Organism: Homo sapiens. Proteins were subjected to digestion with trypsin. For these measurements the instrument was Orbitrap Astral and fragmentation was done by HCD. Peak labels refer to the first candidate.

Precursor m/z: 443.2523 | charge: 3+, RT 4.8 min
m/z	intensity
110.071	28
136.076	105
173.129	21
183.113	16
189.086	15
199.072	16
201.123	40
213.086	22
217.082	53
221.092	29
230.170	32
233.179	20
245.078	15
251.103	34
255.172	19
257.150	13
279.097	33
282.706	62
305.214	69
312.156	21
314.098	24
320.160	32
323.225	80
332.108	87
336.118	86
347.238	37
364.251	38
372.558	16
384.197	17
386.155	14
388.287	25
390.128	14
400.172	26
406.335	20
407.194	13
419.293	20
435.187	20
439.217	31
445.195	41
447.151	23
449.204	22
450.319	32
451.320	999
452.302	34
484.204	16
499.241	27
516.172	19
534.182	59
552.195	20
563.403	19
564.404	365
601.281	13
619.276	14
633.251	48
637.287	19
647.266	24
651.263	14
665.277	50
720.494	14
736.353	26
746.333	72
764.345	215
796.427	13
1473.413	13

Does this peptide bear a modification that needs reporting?
Yes. To be listed: a TMTpro tag on K9.

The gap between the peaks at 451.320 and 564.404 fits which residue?
The residue mass of leucine or isoleucine (L/I) is 113.084, which matches the gap of 113.084.

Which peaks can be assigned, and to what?
451.320 = y1, 564.404 = y2, 282.706 = y2²⁺, 720.494 = y4, 201.123 = b2, 445.195 = b4, 665.277 = b6, 764.345 = b7, 183.113 = b2-H2O, 312.156 = b3-H2O, 647.266 = b6-H2O, 746.333 = b7-H2O, 173.129 = a2, 637.287 = a6, 736.353 = a7, 189.086 = int SE-CO, 199.072 = int SE-H2O, 217.082 = int SE, 221.092 = int YG, 245.078 = int ED, 251.103 = int DY-CO, 279.097 = int DY, 314.098 = int SED-H2O, 320.160 = int YGV, 332.108 = int SED, 336.118 = int DYG, 435.187 = int DYGV, 136.076 = Imm-Y, 305.214 = tag ion

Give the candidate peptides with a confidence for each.
LSEDYGVLK[+304.2071] 0.99

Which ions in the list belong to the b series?
b2, b4, b6 and b7.

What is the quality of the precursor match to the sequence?
The deviation from the calculated m/z of 443.2525 is -0.4 ppm.

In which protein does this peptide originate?
Peroxiredoxin-2 (PRDX2, P32119), residues 111 to 119.

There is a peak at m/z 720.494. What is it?
m/z 720.494 is labelled y4, which refers to the last 4 residues (GVLK), charge 1+.